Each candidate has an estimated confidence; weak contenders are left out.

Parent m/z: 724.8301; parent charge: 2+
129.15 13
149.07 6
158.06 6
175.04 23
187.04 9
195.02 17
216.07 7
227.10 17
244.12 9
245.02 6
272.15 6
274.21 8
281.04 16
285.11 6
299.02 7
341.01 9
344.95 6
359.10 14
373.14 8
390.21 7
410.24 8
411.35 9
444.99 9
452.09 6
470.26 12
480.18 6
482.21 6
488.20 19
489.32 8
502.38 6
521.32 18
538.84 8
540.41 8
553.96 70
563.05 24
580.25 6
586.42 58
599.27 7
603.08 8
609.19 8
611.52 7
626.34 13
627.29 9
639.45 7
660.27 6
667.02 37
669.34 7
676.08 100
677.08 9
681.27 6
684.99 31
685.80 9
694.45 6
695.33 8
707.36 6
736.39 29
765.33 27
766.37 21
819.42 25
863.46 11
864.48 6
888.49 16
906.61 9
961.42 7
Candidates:
1) EDSRPPT[Phospho]PVSQR (prob. 99%)
Modified residues: phosphorylation on T7
Formula: C56H94N19O24P
Theoretical neutral mass: 1447.6457 Da
Error: -0.0 ppm
Share of listed intensity explained: 43%
Order not fixed by the main ion series: S3-R4, P5-T7, P8-V9, S10-Q11
Fragment annotation:
158.06,y1-NH3
175.04,y1
227.10,b2-H2O
285.11,y2-H2O
373.14,y3-NH3
390.21,y3
470.26,b4-H2O
488.20,b4
553.96,y10-H3PO4++
586.42,y5
603.08,y10++
611.52,y11-H3PO4++
660.27,y11++
669.34,y6-H3PO4
676.08,p-H3PO4++
765.33,b7-H3PO4
863.46,y8-H3PO4 or b7

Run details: The sample analysed here came from Mus musculus. These spectra were measured on Orbitrap Fusion Lumos. MS2 resolution: low (0.5 m/z tolerance).